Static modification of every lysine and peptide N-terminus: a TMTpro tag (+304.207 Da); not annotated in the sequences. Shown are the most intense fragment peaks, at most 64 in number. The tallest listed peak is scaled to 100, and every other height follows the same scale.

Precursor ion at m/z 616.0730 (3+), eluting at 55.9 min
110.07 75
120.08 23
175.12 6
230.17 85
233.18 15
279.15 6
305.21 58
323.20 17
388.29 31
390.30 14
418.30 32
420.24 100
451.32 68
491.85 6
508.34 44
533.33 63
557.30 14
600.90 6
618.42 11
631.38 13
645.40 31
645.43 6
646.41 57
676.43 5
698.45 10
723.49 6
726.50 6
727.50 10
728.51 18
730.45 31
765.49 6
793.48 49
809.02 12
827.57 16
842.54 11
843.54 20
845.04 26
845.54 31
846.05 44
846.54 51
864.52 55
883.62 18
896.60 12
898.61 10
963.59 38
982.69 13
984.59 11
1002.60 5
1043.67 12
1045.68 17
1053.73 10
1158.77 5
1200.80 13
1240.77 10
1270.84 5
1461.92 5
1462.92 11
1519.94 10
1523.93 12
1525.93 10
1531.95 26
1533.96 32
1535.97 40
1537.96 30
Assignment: DIIFAVKK, 99%
Modified residues: only the fixed ones | Chemical formula: C69[13C]21H151N13[15N]6O20 | Calculated mass: 1845.1909 Da | Mass error: +3.4 ppm | Intensity explained: 39% | Backbone bonds with an ion: 7 of 7 | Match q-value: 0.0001 | Protein: Pyruvate dehydrogenase E1 component subunit beta, mitochondrial (Pdhb, Q9D051) | Taxon: Mus musculus | Precursor neutral mass: 1845.197 Da | Residues the ladder does not order: none
Fragment assignments:
110.07 75 unknown
120.08 23 Imm-F
175.12 6 unknown
230.17 85 unknown
233.18 15 unknown
279.15 6 unknown
305.21 58 intact tag
323.20 17 unknown
388.29 31 unknown
390.30 14 unknown
418.30 32 unknown
420.24 100 b1
451.32 68 y1
491.85 6 y3 2+
508.34 44 unknown
533.33 63 b2
557.30 14 unknown
600.90 6 y5 2+
618.42 11 a3
631.38 13 unknown
645.40 31 unknown
645.43 6 unknown
646.41 57 b3
676.43 5 unknown
698.45 10 b7 2+
723.49 6 unknown
726.50 6 unknown
727.50 10 unknown
728.51 18 unknown
730.45 31 unknown
765.49 6 a4
793.48 49 b4
809.02 12 unknown
827.57 16 unknown
842.54 11 unknown
843.54 20 unknown
845.04 26 unknown
845.54 31 unknown
846.05 44 unknown
846.54 51 unknown
864.52 55 b5
883.62 18 y2
896.60 12 unknown
898.61 10 unknown
963.59 38 b6
982.69 13 y3
984.59 11 unknown
1002.60 5 unknown
1043.67 12 unknown
1045.68 17 unknown
1053.73 10 y4
1158.77 5 unknown
1200.80 13 y5
1240.77 10 unknown
1270.84 5 unknown
1461.92 5 unknown
1462.92 11 unknown
1519.94 10 unknown
1523.93 12 unknown
1525.93 10 unknown
1531.95 26 unknown
1533.96 32 unknown
1535.97 40 unknown
1537.96 30 unknown

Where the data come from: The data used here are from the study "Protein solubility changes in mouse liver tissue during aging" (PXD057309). Sampled organism(s): Mus musculus. Experimental condition: run type: fraction series; material: liver; fraction: 15. The digest was prepared with trypsin. Instrument: Orbitrap Exploris 480, HCD.